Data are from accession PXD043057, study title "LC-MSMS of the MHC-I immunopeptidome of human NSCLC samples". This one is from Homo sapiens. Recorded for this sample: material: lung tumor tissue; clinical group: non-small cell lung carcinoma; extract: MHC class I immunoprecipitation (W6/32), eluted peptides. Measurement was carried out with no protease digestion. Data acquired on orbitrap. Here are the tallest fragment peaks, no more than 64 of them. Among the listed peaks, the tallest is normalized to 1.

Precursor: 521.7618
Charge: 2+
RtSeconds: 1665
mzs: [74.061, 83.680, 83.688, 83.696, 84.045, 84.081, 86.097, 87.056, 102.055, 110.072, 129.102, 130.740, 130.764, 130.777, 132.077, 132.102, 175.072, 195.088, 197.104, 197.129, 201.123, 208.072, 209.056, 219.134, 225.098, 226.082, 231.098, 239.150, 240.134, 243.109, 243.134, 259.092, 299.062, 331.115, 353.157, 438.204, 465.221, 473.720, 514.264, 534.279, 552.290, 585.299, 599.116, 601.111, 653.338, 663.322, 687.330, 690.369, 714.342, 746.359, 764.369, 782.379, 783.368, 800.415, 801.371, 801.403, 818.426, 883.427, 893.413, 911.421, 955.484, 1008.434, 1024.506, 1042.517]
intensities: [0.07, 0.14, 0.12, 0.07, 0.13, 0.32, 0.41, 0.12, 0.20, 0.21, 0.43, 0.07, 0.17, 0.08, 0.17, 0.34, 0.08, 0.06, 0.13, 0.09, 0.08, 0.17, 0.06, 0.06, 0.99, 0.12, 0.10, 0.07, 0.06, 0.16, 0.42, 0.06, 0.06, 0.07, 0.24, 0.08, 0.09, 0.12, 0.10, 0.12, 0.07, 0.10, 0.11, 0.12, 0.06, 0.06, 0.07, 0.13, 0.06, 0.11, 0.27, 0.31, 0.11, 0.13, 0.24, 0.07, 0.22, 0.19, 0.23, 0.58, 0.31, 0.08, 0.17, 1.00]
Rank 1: SHQKATEEL
Chance of being right: 99%
Molecular formula: C43H71N13O17; Calculated monoisotopic mass: 1041.5091 Da; Precursor mass error: -0.0 ppm; Intensity explained: 64%; Cleavages seen: 7 of 8; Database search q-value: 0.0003; Taxon: Homo sapiens; Measured neutral mass: 1041.509 Da
Identified fragments:
parent: 1042.52
b(2): 225.10
b(8): 911.42
y(2)-H2O: 243.13
immonium L/I: 86.10
y(1): 132.10
immonium K-NH3: 84.08
b(7): 782.38
y(8): 955.48
b(7)-H2O: 764.37
b(3): 353.16
b(8)-H2O: 893.41
y(7): 818.43
immonium H: 110.07
immonium E: 102.06
a(8): 883.43
a(2): 197.10
y(7)-H2O: 800.42
immonium E-H2O: 84.05
y(6): 690.37
b(5)-H2O: 534.28
int TE: 231.10
immonium T: 74.06
y(7)-NH3: 801.40
b(5): 552.29
int EE: 259.09
b(6): 653.34
Apparently also in the isolation window: NQSEAGSHTI [z=2] - b(2) 243.11, y(5) 514.26, y(6) 585.30, y(7) 714.34, y(8) 801.37